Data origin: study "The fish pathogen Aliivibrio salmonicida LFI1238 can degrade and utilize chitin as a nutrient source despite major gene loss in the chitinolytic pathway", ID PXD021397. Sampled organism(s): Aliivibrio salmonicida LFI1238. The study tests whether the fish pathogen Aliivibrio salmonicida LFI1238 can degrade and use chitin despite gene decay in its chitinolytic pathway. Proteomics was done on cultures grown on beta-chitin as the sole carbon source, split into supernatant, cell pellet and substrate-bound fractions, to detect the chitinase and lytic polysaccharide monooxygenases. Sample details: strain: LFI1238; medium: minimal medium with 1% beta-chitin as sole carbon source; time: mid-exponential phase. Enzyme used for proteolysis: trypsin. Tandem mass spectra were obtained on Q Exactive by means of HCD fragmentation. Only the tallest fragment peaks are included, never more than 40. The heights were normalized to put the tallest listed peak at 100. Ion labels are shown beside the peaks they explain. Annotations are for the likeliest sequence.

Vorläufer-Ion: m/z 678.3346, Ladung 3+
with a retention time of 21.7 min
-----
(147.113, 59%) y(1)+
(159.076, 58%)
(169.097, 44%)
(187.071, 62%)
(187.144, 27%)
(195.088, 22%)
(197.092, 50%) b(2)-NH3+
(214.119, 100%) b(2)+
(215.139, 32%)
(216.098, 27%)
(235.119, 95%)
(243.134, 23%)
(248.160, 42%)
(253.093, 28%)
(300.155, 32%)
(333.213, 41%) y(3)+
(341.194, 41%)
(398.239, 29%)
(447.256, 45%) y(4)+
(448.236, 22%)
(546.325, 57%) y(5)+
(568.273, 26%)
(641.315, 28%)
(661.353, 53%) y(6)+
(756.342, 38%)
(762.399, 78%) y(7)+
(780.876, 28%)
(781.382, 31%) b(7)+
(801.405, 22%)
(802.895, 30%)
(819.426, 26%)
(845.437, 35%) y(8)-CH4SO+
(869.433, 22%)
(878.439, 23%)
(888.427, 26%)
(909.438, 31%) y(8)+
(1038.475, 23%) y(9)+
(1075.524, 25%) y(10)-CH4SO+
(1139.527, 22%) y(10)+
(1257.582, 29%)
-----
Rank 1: VNTIDHTLTEM[+15.9949]TDVNSVK
Estimated confidence: 0.99
Theoretical neutral mass: 2031.9783 Da; Bonds covered: 11 of 17; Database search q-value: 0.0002; Taxon: Aliivibrio salmonicida; Order not shown by the fragments: V1-N2, T3-T7, S16-V17
Probable second peptide in the scan: DALEPHISAETLDYHHGK, charge 3, m/z 678.33; its peaks: 187.071: b(2)+, 300.155: b(3)+, 341.194: y(3)+, 641.315: y(5)+, 756.342: y(6)+, 1257.582: y(11)+